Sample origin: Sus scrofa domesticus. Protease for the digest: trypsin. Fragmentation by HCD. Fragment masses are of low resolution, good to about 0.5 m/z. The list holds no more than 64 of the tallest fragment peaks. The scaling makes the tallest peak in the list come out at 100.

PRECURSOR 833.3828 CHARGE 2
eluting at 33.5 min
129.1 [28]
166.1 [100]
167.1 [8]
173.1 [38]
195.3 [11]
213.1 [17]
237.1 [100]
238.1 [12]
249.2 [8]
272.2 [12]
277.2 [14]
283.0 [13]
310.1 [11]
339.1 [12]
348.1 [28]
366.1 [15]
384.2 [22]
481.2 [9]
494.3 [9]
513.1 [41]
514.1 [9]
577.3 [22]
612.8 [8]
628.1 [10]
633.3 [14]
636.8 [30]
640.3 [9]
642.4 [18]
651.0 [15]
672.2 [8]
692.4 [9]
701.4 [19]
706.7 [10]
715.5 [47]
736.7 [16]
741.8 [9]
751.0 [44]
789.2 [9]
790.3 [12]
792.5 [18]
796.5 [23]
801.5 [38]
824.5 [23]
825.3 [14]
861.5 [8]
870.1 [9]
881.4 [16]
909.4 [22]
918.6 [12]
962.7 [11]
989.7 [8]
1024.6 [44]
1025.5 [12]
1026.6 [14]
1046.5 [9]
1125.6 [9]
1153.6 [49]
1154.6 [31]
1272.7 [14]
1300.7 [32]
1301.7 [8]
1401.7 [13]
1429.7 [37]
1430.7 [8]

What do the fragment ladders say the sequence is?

From precursor m/z 833.3828 and charge 2+, the neutral mass comes to 1664.751 Da.

y series read C-terminus first; origin at water plus a proton (19.018):
y1 166.1: +147.1 = a gap consistent with F, or M(+15.99)
y2 237.1: +71.0 = A
y4 513.1: +276.0 = a gap consistent with E + F, or E + M(+15.99), or L/I + Y
y? 1026.6: +513.5 = residues left unassigned
y? 1154.6: +128.0 = K/Q
Remainder from the last y ion to MH+: 511.2 = residues left unassigned

For the b series, read from the N-terminus and start from a proton (1.007):
b? 283.0: +282.0 = residues left unassigned
b? 384.2: +101.2 = T
b? 640.3: +256.1 = a gap consistent with K/Q + K/Q
b? 796.5: +156.2 = R
b? 909.4: +112.9 = L/I
b? 1024.6: +115.2 = D
b? 1153.6: +129.0 = E
b? 1300.7: +147.1 = F
b? 1429.7: +129.0 = E
Going from the last b ion to the whole peptide (MH+ minus water): 218.0 = a gap consistent with A + F, or A + M(+15.99), or M + S

Joining the ladders at b 384.2 and y 1154.6: 128.0 = K/Q

Sequence with mass gaps: [282.0]T(K/Q)(K/Q)RLDEFEA[147.1]. L is written for L/I.

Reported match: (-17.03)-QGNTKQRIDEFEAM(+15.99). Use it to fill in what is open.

282.0: (-17.03)-QGN, 282.096 by calculation
147.1: M(+15.99), 147.035 by calculation
The peptide's calculated mass is 1664.746 Da.

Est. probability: 0.99
Peaks accounted for:
m/z 166.1: y1
m/z 237.1: y2
m/z 283.0: b3
m/z 348.1: y3-H2O
m/z 366.1: y3 or b4-H2O
m/z 384.2: b4
m/z 494.3: b5-H2O
m/z 513.1: y4
m/z 514.1: y4+i
m/z 640.3: b6
m/z 651.0: b11²⁺
m/z 692.4: y11²⁺
m/z 715.5: b12²⁺
m/z 751.0: b13²⁺
m/z 796.5: b7
m/z 824.5: p-H2O²⁺
m/z 909.4: b8
m/z 1024.6: b9
m/z 1025.5: b9+i
m/z 1026.6: y8
m/z 1125.6: a10
m/z 1153.6: b10
m/z 1154.6: y9
m/z 1272.7: a11
m/z 1300.7: b11
m/z 1301.7: b11+i
m/z 1401.7: a12
m/z 1429.7: b12
m/z 1430.7: b12+i